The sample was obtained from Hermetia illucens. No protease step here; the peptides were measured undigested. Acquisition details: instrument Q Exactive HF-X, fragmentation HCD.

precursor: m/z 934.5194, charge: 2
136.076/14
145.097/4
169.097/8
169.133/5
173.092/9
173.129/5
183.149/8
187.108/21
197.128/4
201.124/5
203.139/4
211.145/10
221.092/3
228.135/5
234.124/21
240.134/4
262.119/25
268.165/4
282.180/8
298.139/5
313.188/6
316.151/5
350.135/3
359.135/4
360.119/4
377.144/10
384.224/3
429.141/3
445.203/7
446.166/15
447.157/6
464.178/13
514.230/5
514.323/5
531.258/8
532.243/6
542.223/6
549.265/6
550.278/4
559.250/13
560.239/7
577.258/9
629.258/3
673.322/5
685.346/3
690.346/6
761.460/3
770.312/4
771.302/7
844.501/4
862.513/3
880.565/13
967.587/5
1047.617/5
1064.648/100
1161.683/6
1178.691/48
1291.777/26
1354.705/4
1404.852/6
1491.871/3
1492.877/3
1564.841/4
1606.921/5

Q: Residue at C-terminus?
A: That is leucine or isoleucine (L/I).

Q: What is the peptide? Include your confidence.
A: {"NFDSLLNPSPRLPITAI": "99%"}

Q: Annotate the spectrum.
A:
| m/z | ion |
|---|---|
| 145.097 | int TA-CO |
| 173.092 | int TA |
| 173.129 | int SL-CO |
| 183.149 | int LP-CO |
| 201.124 | int SL |
| 203.139 | y2 |
| 211.145 | int LP |
| 228.135 | int LN |
| 234.124 | a2 |
| 262.119 | b2 |
| 298.139 | int DSL-H2O |
| 316.151 | int DSL |
| 350.135 | int FDS |
| 359.135 | b3-H2O |
| 360.119 | b3-NH3 |
| 377.144 | b3 |
| 446.166 | b4-H2O |
| 447.157 | b4-NH3 |
| 464.178 | b4 |
| 514.323 | y5 |
| 549.265 | a5 |
| 559.250 | b5-H2O |
| 560.239 | b5-NH3 |
| 577.258 | b5 |
| 673.322 | b6-NH3 |
| 690.346 | b6 |
| 880.565 | y8 |
| 967.587 | y9 |
| 1047.617 | y10-NH3 |
| 1064.648 | y10 |
| 1178.691 | y11 |
| 1291.777 | y12 |
| 1354.705 | b12 |
| 1404.852 | y13 |
| 1491.871 | y14 |
| 1492.877 | y14 isotope |
| 1564.841 | b14 |
| 1606.921 | y15 |

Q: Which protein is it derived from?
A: Myofilin (HERILL_LOCUS15006, A0A7R8V4S6), residues 276 to 292.

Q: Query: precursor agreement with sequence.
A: We calculate m/z 934.5175, so the error is +2.1 ppm.

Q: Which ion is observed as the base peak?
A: Ion y10 is the peak at m/z 1064.648: the last 10 residues (PSPRLPITAI), charge 1+.

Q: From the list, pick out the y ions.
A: y2, y5, y8, y9, y10, y11, y12, y13, y14 and y15.